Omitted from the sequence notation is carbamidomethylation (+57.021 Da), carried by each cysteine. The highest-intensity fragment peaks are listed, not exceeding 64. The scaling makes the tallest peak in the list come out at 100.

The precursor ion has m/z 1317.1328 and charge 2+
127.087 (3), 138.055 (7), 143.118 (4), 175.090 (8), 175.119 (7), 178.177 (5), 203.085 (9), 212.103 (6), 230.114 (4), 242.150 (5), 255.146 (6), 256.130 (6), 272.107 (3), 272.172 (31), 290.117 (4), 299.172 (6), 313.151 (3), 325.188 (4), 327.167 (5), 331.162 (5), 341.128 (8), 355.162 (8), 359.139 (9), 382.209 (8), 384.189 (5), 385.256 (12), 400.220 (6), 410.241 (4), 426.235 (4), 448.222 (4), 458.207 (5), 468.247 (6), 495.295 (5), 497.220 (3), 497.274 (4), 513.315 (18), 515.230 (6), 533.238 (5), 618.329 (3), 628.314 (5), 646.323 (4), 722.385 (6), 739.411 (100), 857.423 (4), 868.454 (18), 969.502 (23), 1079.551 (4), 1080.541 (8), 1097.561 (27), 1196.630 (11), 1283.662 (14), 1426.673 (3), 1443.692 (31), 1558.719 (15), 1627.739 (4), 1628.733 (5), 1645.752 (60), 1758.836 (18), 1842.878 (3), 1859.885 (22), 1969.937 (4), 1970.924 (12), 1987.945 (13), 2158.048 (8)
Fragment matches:
739.411	y6
1645.752	y14
272.172	y2
1443.692	y12
1097.561	y9
969.502	y8
1859.885	y16
868.454	y7
513.315	y4
1758.836	y15
1558.719	y13
1283.662	y11
1987.945	y17
385.256	y3
1970.924	y17-NH3
1196.630	y10
359.139	b4-H2O
203.085	b2
1080.541	y9-NH3
175.090	a2
355.162	internal PEQ
2158.048	y19
175.119	y1
212.103	internal QT-H2O
515.230	b6-H2O
722.385	y6-NH3
255.146	y2-NH3
400.220	internal GIQT
299.172	internal GIQ
468.247	internal PEQL
1628.733	y14-NH3
628.314	b7-H2O
533.238	b6
331.162	internal SSVG
242.150	internal IQ
458.207	b5-H2O
290.117	b3
646.323	b7
1079.551	y9-H2O
857.423	b9-H2O
230.114	internal QT
1627.739	y14-H2O
1969.937	y17-H2O
1426.673	y12-NH3
618.329	a7
272.107	b3-H2O
Leading candidate: AMSSVGIQTISDCSVQTEPEQLPR (confidence 0.99)
Modified residues: only the fixed ones
Elemental formula: C108H181N31O41S2
Theoretical neutral mass: 2632.2473 Da
Error: +1.4 ppm
Bond coverage: 20 of 23
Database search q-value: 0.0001
Observed mass: 2632.251 Da
Order not shown by the fragments: A1-M2, S4-V5, P19-E20

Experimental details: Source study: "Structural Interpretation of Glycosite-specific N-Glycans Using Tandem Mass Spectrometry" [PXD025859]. Sample details: organism: Mus musculus; material: brain; treatment: hexosaminidase. Digestion protease: trypsin. Fragment spectra were generated by HCD and measured on Orbitrap Fusion Lumos.